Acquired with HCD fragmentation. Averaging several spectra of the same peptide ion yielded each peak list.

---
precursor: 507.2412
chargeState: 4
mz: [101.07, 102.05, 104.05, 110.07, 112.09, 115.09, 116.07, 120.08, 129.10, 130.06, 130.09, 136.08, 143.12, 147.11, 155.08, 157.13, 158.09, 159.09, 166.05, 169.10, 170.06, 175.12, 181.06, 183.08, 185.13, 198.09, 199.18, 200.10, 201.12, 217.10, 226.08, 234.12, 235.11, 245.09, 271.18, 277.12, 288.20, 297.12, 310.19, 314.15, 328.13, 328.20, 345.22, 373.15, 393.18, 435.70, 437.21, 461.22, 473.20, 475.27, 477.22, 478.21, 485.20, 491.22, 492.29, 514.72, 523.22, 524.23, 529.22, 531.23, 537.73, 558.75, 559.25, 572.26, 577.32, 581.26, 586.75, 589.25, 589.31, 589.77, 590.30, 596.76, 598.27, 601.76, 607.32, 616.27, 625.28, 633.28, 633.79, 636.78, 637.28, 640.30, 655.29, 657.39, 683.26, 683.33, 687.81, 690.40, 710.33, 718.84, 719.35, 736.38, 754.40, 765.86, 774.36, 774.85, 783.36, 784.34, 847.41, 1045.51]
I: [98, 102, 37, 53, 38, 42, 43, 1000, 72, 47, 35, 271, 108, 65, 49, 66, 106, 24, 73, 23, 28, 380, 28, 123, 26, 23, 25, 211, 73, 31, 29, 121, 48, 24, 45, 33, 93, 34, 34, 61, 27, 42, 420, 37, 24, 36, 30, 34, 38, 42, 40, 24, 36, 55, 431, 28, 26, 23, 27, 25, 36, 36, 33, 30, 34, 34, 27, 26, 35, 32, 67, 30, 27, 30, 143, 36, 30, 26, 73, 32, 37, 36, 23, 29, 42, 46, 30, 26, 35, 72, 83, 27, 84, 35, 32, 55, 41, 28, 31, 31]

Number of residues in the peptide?
17 amino acid residues.

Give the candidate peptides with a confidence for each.
AQNFEAVAQYQFDFGLR, carrying a sodium ion in place of a proton (+21.982 Da) at an undetermined site
Assignment confidence: secure, 99%

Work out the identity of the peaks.
Q immonium = 101.07 | R-NH3 immonium = 112.09 | F immonium = 120.08 | Y immonium = 136.08 | y1-NH3 = 158.09 | y1 = 175.12 | b2-NH3 = 183.08 | b2 = 200.10 | y2-NH3 = 271.18 | y2 = 288.20 | b3-NH3 = 297.12 | b3 = 314.15 | y3-NH3 = 328.20 | y3 = 345.22 | b4 = 461.22 | y4-NH3 = 475.27 | int AQYQ = 491.22 | y4 = 492.29 | y5-H2O = 589.31 | y5-NH3 = 590.30 | y5 = 607.32 | a6 = 655.29 | b6 = 683.26 | y6-H2O = 736.38 | y6 = 754.40 | y13-H2O^2 = 774.36 | y13-NH3^2 = 774.85 | y8 = 1045.51

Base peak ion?
At m/z 120.08 the ion is F immonium, which denotes the immonium ion of phenylalanine.

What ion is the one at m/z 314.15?
The annotation at m/z 314.15 is b3, which stands for the first 3 residues (AQN), charge 1+.

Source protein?
Putative outer membrane porin protein NmpC (nmpC, P21420), residues 276 to 292; it is shared, with other genes numbering 1.